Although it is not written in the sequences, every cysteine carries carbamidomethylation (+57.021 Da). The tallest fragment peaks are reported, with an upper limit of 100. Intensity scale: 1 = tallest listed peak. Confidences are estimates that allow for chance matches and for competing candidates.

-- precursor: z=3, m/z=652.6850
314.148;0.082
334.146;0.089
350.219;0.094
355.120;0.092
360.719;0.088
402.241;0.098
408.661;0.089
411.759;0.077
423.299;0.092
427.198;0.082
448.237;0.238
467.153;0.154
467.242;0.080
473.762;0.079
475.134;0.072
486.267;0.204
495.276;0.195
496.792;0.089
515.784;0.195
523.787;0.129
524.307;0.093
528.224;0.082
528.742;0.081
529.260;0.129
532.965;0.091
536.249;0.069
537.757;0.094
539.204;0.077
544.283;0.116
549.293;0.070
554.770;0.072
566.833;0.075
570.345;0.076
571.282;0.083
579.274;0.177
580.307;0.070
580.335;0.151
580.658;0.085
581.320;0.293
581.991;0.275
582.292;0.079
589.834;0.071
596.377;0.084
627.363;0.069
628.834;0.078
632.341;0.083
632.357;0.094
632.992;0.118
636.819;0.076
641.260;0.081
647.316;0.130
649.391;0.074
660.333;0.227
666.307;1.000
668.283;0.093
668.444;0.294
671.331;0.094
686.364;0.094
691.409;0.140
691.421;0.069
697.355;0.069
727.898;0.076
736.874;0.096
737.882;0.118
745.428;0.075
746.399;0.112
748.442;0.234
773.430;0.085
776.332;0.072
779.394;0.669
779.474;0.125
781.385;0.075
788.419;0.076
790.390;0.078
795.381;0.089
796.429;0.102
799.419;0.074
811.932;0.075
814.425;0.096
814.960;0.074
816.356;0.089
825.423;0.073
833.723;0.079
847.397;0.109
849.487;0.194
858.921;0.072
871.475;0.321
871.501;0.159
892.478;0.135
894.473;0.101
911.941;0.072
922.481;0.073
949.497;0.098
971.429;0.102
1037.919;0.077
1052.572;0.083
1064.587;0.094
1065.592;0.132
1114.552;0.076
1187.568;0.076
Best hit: IHVLDIGTGTGLLSMMAAR
Probability: 99%
Close rivals: none
Molecular formula: C84H146N24O25S2
Calculated monoisotopic mass: 1955.0332 Da
Precursor error: -0.0 ppm
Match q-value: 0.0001
Peak assignments: 350.219: b3; 448.237: y4; 495.276: b10-H2O(2+); 523.787: b11-H2O(2+); 579.274: y5; 580.335: b12-H2O(2+); 666.307: y6; 691.409: b6; 748.442: b7; 779.394: y7; 849.487: b8; 892.478: y8; 949.497: y9; 1064.587: b11

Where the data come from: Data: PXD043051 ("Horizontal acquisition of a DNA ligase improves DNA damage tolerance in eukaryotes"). Organism: Adineta vaga. Sample details: material: whole animal soluble protein extract. Digestion was done with trypsin. MS instrument: timsTOF Pro.